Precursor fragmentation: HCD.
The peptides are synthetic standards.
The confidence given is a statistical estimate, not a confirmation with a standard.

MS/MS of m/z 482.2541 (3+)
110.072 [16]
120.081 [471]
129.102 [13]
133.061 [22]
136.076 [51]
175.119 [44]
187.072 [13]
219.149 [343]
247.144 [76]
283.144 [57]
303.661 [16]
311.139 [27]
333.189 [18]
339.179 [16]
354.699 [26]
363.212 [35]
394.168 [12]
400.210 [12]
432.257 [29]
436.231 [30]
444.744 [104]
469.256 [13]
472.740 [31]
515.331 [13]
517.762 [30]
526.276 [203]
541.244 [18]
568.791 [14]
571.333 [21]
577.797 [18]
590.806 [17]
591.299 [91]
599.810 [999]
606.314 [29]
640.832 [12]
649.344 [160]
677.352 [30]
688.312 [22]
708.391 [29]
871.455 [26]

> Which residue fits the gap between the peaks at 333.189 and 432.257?
Peak-to-peak difference 99.068; matches valine (V), residue mass 99.068.

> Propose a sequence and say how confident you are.
FVFYYHRVGTR
Match confidence: 99%

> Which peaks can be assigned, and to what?
H immonium (110.072), F immonium (120.081), Y immonium (136.076), y1 (175.119), a2 (219.149), b2 (247.144), internal FY-CO (283.144), internal FY (311.139), y3 (333.189), y6-NH3++ (354.699), y6++ (363.212), y9+++ (400.210), y4 (432.257), y7-NH3++ (436.231), y7++ (444.744), y8-NH3++ (517.762), y8++ (526.276), y5-NH3 (571.333), y9-H2O++ (590.806), y9-NH3++ (591.299), y9++ (599.810), y10-NH3++ (640.832), y10++ (649.344), y6-NH3 (708.391), y7-NH3 (871.455)